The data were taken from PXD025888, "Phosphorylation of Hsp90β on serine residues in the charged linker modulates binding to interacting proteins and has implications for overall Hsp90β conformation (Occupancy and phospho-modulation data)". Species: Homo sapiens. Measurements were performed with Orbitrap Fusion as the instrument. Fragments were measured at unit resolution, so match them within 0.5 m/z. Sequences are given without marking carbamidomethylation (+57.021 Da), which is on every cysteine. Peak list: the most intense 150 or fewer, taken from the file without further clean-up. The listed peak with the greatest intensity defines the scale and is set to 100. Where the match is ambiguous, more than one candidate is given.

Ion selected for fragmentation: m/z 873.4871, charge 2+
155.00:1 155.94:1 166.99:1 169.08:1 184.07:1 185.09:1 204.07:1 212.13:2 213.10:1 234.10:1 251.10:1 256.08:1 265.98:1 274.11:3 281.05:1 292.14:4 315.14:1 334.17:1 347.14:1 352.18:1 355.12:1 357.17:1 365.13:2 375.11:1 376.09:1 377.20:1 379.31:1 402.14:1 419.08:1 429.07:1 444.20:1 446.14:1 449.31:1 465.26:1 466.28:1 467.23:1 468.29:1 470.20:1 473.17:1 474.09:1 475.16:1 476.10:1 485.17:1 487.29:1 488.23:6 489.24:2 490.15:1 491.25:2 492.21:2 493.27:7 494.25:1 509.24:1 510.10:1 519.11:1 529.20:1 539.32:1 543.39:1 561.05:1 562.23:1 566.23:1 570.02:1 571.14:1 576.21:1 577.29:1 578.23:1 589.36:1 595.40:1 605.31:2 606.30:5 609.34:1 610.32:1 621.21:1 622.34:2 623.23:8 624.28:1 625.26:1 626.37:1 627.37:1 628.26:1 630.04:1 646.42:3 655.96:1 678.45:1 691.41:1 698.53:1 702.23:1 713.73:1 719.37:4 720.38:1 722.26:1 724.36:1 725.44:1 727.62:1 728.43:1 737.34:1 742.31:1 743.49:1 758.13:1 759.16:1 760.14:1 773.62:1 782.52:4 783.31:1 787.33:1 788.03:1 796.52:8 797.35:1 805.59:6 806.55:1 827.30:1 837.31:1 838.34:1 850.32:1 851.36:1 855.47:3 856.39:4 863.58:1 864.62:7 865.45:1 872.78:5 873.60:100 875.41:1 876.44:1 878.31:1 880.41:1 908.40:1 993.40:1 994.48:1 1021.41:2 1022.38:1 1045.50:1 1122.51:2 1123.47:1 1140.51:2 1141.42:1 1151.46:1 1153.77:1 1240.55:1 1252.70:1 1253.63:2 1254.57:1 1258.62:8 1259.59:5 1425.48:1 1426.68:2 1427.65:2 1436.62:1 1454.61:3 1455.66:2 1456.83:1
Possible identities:
  R(+10.01)NPDTQWITK(+8.01)PVHK(+8.01): confident, 99%
Formula: C59[13C]18H122N16[15N]8O21 | Calculated monoisotopic mass: 1744.9583 Da | Source protein: Large ribosomal subunit protein eL15 (RPL15, P61313) | Order not fixed by the main ion series: R1-N2, P3-D4, T5-Q6, P11-V12
Assigned peaks:
155.00 y1
274.11 y2-H2O
281.05 b2
292.14 y2
465.26 a4
475.16 b4-H2O
488.23 y4
489.24 y4 isotope
493.27 b4
494.25 b4 isotope
566.23 a5
576.21 b5-H2O
606.30 y5-H2O
627.37 y10++
722.26 b6
725.44 y6
796.52 b13++
864.62 prec-H2O++
880.41 a7
908.40 b7
1021.41 b8
1022.38 b8 isotope
1122.51 b9
1123.47 b9 isotope
1240.55 b10-H2O
1253.63 y10
1254.57 y10 isotope
1258.62 b10
1259.59 b10 isotope
1454.61 b12
1455.66 b12 isotope